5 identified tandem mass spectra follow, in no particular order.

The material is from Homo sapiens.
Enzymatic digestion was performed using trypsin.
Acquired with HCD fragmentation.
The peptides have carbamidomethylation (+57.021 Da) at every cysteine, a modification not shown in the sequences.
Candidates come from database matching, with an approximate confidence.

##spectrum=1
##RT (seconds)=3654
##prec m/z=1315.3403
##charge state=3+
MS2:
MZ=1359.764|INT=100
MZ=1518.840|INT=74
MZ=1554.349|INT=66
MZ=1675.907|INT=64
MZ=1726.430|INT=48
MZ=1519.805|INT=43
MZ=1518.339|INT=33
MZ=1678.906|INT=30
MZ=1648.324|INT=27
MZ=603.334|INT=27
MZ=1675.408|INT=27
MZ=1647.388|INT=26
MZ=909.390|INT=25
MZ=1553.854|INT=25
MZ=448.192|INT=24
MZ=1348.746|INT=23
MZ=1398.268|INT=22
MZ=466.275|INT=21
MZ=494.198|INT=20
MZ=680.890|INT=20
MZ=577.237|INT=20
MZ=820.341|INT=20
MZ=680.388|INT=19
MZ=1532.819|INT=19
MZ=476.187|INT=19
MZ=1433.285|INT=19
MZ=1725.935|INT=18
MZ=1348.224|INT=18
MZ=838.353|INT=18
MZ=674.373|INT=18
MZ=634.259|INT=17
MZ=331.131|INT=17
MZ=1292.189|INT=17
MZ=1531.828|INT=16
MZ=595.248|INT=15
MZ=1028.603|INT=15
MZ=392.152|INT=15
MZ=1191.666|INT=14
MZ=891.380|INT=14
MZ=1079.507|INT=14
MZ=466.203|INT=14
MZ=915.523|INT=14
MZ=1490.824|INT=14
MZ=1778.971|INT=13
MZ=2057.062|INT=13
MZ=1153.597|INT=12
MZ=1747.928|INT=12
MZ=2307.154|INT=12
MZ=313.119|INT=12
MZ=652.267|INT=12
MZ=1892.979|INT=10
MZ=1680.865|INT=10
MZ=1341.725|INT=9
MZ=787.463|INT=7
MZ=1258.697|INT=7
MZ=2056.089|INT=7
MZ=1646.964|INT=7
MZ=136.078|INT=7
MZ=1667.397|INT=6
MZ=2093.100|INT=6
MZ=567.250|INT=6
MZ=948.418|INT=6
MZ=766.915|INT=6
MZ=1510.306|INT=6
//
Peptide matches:
1) DGTGYTGWAGIAVLYLHLYDVFGDPAYLQLAHGYVK | highly likely
Modified residues: none; Mass error: +9.4 ppm; Bond coverage: 20 of 35
Peaks accounted for:
136.078 imm(Y)
313.119 b4-H2O
331.131 b4
466.203 a5
466.275 y4
476.187 b5-H2O
494.198 b5
567.250 a6
577.237 b6-H2O
595.248 b6
603.334 y5
634.259 b7-H2O
652.267 b7
674.373 y6
680.388 y12++
680.890 y12++ 13C
787.463 y7
820.341 b8-H2O
838.353 b8
891.380 b9-H2O
909.390 b9
915.523 y8
1028.603 y9
1079.507 b11
1153.597 y20++
1191.666 y10
1348.224 y23++
1359.764 y12
1433.285 y25++
1518.339 y27++
1518.840 y27++ 13C
1531.828 y14
1532.819 y14 13C
1553.854 y28++
1554.349 y28++ 13C
1675.408 y30++
1675.907 y30++ 13C
1678.906 y15
1725.935 y31++
1726.430 y31++ 13C
1892.979 y17

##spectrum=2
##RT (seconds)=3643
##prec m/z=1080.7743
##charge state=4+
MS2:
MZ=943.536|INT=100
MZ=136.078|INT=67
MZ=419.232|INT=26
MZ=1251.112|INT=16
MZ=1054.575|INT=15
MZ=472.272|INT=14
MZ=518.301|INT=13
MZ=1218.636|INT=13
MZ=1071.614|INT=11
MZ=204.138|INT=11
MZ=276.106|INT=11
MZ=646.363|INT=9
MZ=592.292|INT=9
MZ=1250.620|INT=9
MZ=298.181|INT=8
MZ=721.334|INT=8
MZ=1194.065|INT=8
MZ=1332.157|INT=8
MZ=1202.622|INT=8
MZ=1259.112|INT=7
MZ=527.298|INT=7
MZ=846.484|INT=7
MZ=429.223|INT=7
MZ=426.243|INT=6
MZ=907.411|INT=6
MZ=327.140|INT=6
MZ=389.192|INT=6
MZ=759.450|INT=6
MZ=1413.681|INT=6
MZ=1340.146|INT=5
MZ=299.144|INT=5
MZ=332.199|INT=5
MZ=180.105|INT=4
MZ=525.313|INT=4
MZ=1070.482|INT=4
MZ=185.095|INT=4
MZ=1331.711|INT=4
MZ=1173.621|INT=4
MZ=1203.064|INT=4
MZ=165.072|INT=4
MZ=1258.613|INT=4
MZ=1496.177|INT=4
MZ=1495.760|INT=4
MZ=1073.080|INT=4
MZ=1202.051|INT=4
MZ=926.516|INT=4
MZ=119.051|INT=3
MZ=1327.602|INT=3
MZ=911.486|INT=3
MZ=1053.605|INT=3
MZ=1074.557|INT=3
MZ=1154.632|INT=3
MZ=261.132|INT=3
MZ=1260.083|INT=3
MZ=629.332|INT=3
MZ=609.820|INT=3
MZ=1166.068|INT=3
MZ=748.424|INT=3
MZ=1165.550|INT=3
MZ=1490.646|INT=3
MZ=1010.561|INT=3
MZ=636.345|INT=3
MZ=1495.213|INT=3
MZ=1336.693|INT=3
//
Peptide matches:
1) SPLMYEWYQEYYVGAAHGLAGIYYYLM[+15.9949]QPSLQVSQGK | almost certain
Modified residues: oxidation on M27; Mass error: +6.9 ppm; Bond coverage: 21 of 36
Peaks accounted for:
136.078 imm(Y)
185.095 b2
204.138 y2
261.132 int(LM[+15.9949])
276.106 int(M[+15.9949]Q)
298.181 b3
299.144 int(YY-CO)
327.140 int(YY)
332.199 y3
389.192 int(LM[+15.9949]Q)
419.232 y4
426.243 int(QPSL)
429.223 b4
472.272 y9++
518.301 y5
525.313 int(PSLQV)
527.298 y10-H2O++
592.292 b5
609.820 y11++
629.332 y6-NH3
646.363 y6
721.334 b6
759.450 y7
846.484 y8
907.411 b7
926.516 y9-NH3
943.536 y9
1054.575 y10-NH3
1070.482 b8
1154.632 y11-CH4SO
1165.550 b20++
1194.065 b21++
1218.636 y11
1331.711 y12
1413.681 b24++
1490.646 b11
1495.213 b25++

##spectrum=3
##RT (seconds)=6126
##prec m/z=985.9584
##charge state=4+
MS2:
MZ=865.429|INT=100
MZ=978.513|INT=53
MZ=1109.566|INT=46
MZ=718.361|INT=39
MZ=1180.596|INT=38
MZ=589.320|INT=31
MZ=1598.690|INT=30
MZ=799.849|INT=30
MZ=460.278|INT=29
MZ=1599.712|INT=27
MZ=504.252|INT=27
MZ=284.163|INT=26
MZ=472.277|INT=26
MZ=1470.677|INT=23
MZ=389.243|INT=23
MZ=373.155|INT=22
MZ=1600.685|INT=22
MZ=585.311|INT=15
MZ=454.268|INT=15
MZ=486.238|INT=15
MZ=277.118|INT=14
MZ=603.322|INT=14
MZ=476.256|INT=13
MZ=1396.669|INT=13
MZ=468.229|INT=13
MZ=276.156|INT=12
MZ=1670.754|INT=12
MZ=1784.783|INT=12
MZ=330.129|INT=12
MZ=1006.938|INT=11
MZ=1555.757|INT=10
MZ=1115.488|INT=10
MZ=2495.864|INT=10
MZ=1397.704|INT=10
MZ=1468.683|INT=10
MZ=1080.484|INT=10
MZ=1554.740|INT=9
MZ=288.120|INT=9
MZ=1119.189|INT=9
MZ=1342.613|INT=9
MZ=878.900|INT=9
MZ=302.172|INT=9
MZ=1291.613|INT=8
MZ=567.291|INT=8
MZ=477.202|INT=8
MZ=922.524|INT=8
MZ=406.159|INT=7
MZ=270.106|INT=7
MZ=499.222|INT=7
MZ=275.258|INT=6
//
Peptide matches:
1) AMSTLVPQGGPVLCRDEMEEWSASEAMLFEEALEK | highly likely
Modified residues: only the fixed ones; Mass error: +0.2 ppm; Bond coverage: 13 of 34
Peaks accounted for:
276.156 y2
277.118 int(FE)
284.163 int(STL-H2O)
288.120 int(ASE)
302.172 int(STL)
330.129 int(EEA)
373.155 b4-H2O
389.243 y3
406.159 int(FEE)
460.278 y4
476.256 a5
477.202 int(FEEA)
486.238 b5-H2O
504.252 b5
585.311 b6-H2O
589.320 y5
603.322 b6
718.361 y6
865.429 y7
978.513 y8
1109.566 y9
1180.596 y10
1291.613 y11-H2O
1396.669 y12
1554.740 y14

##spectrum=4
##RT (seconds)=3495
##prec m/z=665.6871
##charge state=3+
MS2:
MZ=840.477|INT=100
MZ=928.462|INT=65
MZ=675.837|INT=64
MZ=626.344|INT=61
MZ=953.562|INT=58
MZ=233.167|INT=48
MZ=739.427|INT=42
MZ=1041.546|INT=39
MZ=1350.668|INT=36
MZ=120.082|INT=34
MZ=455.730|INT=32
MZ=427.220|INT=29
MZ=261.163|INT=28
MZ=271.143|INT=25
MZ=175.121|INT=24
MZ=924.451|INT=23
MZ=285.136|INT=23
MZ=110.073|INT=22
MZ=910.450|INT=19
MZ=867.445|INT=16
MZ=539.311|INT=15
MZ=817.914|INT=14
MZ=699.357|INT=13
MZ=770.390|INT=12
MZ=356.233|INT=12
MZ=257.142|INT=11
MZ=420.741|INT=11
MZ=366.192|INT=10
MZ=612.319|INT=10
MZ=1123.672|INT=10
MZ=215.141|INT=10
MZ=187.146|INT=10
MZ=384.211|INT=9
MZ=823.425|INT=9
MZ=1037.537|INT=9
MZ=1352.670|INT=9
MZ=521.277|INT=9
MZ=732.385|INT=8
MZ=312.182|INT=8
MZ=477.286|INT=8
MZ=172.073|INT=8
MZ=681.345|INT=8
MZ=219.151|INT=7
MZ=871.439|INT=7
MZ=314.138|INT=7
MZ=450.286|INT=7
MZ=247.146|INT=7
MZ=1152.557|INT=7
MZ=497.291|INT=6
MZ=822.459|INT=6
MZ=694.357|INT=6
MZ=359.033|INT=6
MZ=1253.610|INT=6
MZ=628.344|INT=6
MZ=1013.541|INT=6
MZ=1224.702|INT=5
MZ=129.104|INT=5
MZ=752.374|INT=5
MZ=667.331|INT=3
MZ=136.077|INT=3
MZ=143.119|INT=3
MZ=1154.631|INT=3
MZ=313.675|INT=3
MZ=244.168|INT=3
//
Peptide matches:
1) HFVIDSATGIITLSNLHR via the M+1 peak | highly likely
Modified residues: none; Bond coverage: 15 of 17
Peaks accounted for:
110.073 imm(H)
120.082 imm(F)
175.121 y1
187.146 int(IT-CO)
215.141 int(IT)
219.151 int(FV-CO)
247.146 int(FV)
257.142 a2
285.136 b2
312.182 y2
313.675 y5++
366.192 b3-H2O
384.211 b3
420.741 y7++
427.220 b8-H2O++
455.730 b9-H2O++
477.286 y8++
497.291 b4
521.277 b10++
539.311 y4
612.319 b5
626.344 y5
628.344 b12++
681.345 b6-H2O
699.357 b6
739.427 y6
752.374 b7-H2O
770.390 b7
822.459 y7-H2O
840.477 y7
871.439 b8
910.450 b9-H2O
928.462 b9
953.562 y8
1041.546 b10
1123.672 y10
1154.631 b11

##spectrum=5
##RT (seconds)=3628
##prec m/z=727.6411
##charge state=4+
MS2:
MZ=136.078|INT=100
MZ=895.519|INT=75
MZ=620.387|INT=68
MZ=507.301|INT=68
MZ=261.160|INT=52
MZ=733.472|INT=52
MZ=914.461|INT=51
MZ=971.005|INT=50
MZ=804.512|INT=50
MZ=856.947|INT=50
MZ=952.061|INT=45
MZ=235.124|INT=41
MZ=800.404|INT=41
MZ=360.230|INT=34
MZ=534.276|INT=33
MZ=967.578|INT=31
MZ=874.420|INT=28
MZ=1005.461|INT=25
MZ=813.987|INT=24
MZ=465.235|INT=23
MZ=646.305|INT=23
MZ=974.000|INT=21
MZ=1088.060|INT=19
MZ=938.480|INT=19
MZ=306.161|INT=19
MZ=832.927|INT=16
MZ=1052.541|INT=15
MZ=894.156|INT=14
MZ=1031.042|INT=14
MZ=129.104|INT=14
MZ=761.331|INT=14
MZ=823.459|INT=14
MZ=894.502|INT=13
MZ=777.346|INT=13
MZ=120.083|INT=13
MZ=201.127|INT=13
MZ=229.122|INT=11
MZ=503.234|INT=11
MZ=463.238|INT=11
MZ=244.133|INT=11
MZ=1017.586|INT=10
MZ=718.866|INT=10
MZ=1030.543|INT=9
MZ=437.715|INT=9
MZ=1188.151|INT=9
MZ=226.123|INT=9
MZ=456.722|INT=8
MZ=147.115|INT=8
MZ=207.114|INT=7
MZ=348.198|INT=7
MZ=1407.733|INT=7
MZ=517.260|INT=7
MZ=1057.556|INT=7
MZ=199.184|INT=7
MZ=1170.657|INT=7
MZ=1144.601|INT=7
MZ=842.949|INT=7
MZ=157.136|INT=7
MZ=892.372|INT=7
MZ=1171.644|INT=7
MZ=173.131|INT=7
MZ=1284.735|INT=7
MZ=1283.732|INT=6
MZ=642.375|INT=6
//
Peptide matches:
1) IDPHAPNEMLYGRIGYIYALLFVNK | almost certain
Modified residues: none; Mass error: +6.9 ppm; Bond coverage: 17 of 24
Peaks accounted for:
120.083 imm(F)
129.104 y1-H2O
136.078 imm(Y)
147.115 y1
201.127 a2
229.122 b2
235.124 int(PH)
244.133 y2-NH3
261.160 y2
306.161 int(PHA)
348.198 int(IYA)
360.230 y3
437.715 b8++
463.238 b4
503.234 b9++
507.301 y4
517.260 int(PHAPN)
534.276 b5
620.387 y5
646.305 int(PHAPNE)
733.472 y6
804.512 y7
813.987 y14++
832.927 b15++
874.420 b8
895.519 y15++
914.461 b16++
952.061 y16++
967.578 y8
971.005 b17++
1005.461 b9
1017.586 y17++
1052.541 b18++
1088.060 b19++
1144.601 b20++
1283.732 y11-NH3
1284.735 y11-NH3 13C